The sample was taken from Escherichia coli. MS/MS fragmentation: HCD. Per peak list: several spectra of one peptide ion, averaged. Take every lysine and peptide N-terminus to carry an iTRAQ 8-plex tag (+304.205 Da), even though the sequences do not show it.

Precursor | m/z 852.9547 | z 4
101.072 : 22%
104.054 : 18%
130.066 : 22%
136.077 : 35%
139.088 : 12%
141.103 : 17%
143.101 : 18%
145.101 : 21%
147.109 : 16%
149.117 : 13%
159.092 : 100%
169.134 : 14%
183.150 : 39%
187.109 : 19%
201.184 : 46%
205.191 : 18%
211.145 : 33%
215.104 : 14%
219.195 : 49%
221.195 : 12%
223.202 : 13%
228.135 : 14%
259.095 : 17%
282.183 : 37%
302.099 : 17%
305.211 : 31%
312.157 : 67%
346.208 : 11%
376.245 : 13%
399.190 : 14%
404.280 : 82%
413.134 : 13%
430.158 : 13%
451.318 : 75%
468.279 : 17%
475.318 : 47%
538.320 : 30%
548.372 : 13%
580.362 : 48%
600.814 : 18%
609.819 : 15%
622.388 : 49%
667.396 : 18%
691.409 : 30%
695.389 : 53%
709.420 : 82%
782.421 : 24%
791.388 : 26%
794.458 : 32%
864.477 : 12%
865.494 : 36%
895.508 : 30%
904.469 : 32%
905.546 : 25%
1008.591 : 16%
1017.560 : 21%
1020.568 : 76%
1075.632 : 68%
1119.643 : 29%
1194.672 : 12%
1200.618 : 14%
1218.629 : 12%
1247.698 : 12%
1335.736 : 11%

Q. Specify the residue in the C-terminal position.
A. Lysine, K.

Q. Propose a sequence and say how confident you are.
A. VAFSPVDVQGEDLQWVGMAPLAVDEK (99%)

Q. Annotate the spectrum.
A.
imm(Q) 101.072
imm(M) 104.054
imm(W) 159.092
int(PL-CO) 183.150
int(VD-CO) 187.109
int(PL) 211.145
int(VD) 215.104
int(VQ) 228.135
int(APL) 282.183
int(GED) 302.099
cleaved tag 305.211
int(PVD) 312.157
int(SPVD) 399.190
b_1 404.280
int(QGED) 430.158
y_1 451.318
b_2 475.318
y_7^2 538.320
y_2 580.362
b_3 622.388
b_4-H2O 691.409
y_3 695.389
b_4 709.420
y_4 794.458
y_5 865.494
b_6 905.546
b_7 1020.568
y_7 1075.632
b_8 1119.643
b_9 1247.698

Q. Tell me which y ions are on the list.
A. y1, y2, y3, y4, y5 and y7.

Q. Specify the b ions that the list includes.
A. b1, b2, b3, b4, b6, b7, b8 and b9.

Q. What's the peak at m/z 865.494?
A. m/z 865.494 corresponds to y_5, i.e. the last 5 residues (AVDEK), charge 1+.